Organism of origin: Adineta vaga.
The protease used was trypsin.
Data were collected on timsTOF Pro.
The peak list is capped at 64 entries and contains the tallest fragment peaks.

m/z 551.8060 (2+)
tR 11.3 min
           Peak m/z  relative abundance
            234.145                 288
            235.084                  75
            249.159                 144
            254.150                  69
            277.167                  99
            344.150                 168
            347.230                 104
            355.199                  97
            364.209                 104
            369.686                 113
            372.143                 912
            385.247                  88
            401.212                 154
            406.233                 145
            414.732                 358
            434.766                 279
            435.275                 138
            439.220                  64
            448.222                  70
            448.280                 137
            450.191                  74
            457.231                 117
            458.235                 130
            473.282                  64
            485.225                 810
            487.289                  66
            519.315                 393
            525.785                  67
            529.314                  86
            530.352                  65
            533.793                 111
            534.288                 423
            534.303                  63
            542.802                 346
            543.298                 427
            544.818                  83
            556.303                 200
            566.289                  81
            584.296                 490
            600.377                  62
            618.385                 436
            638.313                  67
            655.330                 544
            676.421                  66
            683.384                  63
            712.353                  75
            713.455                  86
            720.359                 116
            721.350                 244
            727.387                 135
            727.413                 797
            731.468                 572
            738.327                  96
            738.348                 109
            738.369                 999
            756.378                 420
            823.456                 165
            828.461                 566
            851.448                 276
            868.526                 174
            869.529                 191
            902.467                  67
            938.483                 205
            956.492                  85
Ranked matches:
- D[Dehydrated]HHLVATISK 90%
PTMs: dehydration on D1
Molecular formula: C49H79N15O14
Error: +3.9 ppm
Cleavages seen: 8 of 9
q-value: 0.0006
Stretches of unproven order: D1-H2
What each peak is:
- 234.145: y2
- 235.084: b2
- 344.150: a3
- 347.230: y3
- 369.686: b7-H2O(2+)
- 372.143: b3
- 385.247: internal LVAT
- 434.766: y8(2+)
- 448.280: y4
- 457.231: a4
- 485.225: b4
- 519.315: y5
- 542.802: precursor-H2O(2+)
- 543.298: precursor-NH3(2+)
- 556.303: a5
- 566.289: b5-H2O
- 584.296: b5
- 600.377: y6-H2O
- 618.385: y6
- 655.330: b6
- 713.455: y7-H2O
- 731.468: y7
- 738.369: b7-H2O
- 756.378: b7
- 851.448: b8-H2O
- 868.526: y8
- 869.529: y8+i
- 938.483: b9-H2O
- 956.492: b9